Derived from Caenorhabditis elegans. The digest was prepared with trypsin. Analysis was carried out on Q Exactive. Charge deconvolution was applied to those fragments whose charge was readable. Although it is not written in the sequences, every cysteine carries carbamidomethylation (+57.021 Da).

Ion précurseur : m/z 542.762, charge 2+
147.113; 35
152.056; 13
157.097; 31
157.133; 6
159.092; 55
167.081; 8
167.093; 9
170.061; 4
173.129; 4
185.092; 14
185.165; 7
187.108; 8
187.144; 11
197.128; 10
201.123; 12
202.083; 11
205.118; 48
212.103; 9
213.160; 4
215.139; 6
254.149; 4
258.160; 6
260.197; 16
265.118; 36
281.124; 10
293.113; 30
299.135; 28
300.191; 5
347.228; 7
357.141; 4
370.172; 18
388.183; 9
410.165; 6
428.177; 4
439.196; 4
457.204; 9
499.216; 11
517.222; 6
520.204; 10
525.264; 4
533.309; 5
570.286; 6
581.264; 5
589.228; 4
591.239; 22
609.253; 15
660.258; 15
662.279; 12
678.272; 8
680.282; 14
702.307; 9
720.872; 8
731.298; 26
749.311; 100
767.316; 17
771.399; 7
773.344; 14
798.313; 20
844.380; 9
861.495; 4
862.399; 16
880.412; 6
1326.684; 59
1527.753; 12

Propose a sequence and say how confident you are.
YESGTAASLVS, firm

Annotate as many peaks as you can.
205.118 is y2 | 293.113 is b2 | 609.253 is b6 | 680.282 is b7 | 767.316 is b8 | 880.412 is b9 | 187.108 is y2-H2O | 300.191 is y3-H2O | 520.204 is b5-H2O | 591.239 is b6-H2O | 662.279 is b7-H2O | 749.311 is b8-H2O | 862.399 is b9-H2O | 265.118 is a2

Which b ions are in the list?
b2, b6, b7, b8 and b9.

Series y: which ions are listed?
y2.